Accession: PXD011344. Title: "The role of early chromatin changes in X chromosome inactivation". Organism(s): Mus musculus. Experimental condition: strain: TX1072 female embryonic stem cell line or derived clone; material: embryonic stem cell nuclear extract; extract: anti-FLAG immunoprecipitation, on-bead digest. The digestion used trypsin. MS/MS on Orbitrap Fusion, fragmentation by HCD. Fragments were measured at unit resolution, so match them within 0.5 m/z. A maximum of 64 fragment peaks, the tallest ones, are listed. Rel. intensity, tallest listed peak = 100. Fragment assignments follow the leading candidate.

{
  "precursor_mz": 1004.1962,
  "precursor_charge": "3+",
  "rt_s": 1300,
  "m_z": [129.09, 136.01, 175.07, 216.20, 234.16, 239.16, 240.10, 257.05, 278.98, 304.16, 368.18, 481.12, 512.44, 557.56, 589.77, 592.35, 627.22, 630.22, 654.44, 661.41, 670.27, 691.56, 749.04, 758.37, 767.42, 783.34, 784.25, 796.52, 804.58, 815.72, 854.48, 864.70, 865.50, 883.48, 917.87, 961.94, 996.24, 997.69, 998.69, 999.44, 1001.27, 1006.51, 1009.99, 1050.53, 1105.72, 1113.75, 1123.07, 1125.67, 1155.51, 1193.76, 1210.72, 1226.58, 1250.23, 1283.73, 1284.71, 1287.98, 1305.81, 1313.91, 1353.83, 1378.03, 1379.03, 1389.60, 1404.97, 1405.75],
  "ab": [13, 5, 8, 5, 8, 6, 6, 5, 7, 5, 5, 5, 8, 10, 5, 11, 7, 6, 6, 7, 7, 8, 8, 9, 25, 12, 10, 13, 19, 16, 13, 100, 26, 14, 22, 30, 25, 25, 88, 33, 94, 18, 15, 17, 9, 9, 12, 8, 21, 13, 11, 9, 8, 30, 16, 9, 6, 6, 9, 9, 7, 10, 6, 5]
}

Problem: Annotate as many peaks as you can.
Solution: 129.09 -> y1-H2O or b2²⁺, 216.20 -> y2-H2O, 234.16 -> y2, 239.16 -> b2-H2O, 240.10 -> b2-NH3, 368.18 -> b3-NH3, 589.77 -> y11²⁺, 670.27 -> y6, 758.37 -> y14-H2O²⁺, 767.42 -> y7, 854.48 -> y8, 864.70 -> y16²⁺, 883.48 -> b24³⁺, 999.44 -> y19²⁺, 1050.53 -> y10, 1113.75 -> b20-H2O²⁺, 1123.07 -> b20²⁺, 1155.51 -> b10, 1210.72 -> b22-H2O²⁺, 1283.73 -> b11, 1284.71 -> b11 iso1, 1313.91 -> y24²⁺, 1378.03 -> y25²⁺, 1389.60 -> b25²⁺

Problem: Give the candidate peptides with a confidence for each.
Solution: KQQQLEEEAAKPPEPEKPVSPPPIESK (almost certain, 99%)